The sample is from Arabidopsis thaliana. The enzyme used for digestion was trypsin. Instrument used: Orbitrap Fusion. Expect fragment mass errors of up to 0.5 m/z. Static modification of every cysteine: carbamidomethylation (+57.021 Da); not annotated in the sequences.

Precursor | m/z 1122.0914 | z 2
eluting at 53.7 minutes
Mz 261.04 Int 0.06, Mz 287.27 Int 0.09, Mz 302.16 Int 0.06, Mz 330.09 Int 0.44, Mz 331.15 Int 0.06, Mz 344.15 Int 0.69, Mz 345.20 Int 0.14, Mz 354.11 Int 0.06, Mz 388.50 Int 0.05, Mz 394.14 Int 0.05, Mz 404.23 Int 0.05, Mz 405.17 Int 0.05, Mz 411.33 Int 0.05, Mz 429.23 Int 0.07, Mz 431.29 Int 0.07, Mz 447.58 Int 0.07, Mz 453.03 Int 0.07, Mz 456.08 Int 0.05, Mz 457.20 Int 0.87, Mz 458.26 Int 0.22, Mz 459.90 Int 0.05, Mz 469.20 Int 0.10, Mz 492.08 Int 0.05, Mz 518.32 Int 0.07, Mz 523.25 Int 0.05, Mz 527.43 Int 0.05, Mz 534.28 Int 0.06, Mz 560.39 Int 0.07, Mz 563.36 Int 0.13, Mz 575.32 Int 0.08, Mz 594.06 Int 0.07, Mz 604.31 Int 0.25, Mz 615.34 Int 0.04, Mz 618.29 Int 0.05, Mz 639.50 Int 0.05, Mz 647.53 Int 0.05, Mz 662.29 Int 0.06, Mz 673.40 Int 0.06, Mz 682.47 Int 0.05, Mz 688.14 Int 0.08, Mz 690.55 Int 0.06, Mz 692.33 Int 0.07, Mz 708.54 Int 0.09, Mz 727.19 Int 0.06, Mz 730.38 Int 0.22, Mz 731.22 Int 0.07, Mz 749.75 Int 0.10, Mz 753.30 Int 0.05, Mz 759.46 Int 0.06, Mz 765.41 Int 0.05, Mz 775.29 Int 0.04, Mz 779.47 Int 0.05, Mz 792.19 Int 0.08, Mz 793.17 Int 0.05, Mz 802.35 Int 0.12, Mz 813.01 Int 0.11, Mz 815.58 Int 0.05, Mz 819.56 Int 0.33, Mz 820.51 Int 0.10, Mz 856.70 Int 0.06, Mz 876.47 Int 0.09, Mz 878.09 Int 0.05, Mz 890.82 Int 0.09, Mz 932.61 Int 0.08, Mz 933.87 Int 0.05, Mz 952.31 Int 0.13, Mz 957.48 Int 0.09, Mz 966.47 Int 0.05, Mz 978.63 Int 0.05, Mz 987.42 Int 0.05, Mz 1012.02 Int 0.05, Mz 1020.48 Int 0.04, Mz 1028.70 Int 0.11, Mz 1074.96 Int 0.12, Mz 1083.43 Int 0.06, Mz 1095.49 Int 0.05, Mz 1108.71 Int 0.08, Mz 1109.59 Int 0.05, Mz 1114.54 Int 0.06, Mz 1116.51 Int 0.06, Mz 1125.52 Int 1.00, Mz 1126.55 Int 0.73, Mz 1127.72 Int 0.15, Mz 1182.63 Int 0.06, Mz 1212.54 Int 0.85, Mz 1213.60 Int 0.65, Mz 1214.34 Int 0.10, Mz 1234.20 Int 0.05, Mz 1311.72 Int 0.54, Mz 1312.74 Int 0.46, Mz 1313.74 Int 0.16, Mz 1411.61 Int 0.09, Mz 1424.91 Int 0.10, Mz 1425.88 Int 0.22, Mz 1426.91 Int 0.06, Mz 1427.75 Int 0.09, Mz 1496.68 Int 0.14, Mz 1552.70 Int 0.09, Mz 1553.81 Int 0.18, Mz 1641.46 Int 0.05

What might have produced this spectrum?
(ac)-MLGIFSGAIVSPPEELVAAGSR (confident, 99%)

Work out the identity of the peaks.
287.27 is b2; 302.16 is y3-NH3; 344.15 is b3; 429.23 is a4; 457.20 is b4; 458.26 is b4 isotope; 560.39 is y6; 563.36 is y11++; 604.31 is b5; 730.38 is b7-H2O; 731.22 is b7-H2O isotope; 802.35 is y8; 819.56 is b8; 820.51 is b8 isotope; 932.61 is b9; 1028.70 is y10; 1125.52 is y11; 1126.55 is y11 isotope; 1212.54 is y12; 1213.60 is y12 isotope; 1311.72 is y13; 1424.91 is y14; 1552.70 is y16 or b15-H2O

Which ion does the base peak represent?
m/z 1125.52 is assigned as y11, that is, the last 11 residues (PPEELVAAGSR), charge 1+.